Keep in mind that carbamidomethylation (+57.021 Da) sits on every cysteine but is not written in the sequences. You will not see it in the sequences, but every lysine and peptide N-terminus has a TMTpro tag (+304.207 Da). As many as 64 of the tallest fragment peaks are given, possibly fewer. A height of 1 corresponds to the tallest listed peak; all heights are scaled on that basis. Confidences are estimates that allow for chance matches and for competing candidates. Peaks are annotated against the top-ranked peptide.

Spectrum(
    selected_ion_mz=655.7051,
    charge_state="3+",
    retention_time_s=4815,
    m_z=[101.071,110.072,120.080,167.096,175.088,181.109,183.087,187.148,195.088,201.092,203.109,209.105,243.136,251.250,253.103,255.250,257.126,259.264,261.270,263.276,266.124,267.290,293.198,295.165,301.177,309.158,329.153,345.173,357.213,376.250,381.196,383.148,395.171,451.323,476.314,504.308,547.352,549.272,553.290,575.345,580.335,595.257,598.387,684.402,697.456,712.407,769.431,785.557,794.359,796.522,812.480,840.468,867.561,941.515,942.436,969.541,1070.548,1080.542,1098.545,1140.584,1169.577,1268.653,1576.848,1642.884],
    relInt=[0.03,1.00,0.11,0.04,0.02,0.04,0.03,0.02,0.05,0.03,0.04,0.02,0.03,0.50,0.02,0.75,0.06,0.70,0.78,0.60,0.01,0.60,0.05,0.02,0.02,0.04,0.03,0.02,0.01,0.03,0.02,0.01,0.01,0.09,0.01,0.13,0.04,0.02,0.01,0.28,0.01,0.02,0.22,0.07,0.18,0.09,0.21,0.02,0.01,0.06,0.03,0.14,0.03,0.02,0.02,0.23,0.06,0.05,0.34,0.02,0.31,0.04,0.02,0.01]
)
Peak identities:
  451.323 y1 +K
  598.387 y2 +F
  697.456 y3 +V
  796.522 y4 +V
  867.561 y5 +A
  376.250 b1 +A
  504.308 b2 +Q
  575.345 b3 +A
  712.407 b4 +H
  769.431 b5 +G
  840.468 b6 +A
  1098.545 b8 +EE
  1169.577 b9 +A
  1268.653 b10 +V
  1080.542 b8-H2O
  476.314 a2
  547.352 a3
  1070.548 a8
  266.124 internal-AHG
  101.071 imm Q
  110.072 imm H
  120.080 imm F
Interpretation: AQAHGAEEAVVFK, 99%
Error: -2.1 ppm; Backbone bonds with an ion: 11 of 12; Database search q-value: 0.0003; Measured neutral mass: 1964.093 Da

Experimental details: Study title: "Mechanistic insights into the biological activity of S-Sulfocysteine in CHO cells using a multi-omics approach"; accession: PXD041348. Source species: Cricetulus griseus. Sample conditions: run type: fraction series; strain: CHO-K1 GS; material: cells; extract: tryptic peptides, high pH reversed-phase fraction; fraction: fraction 3. Digest: trypsin. Acquisition was done on timsTOF Pro.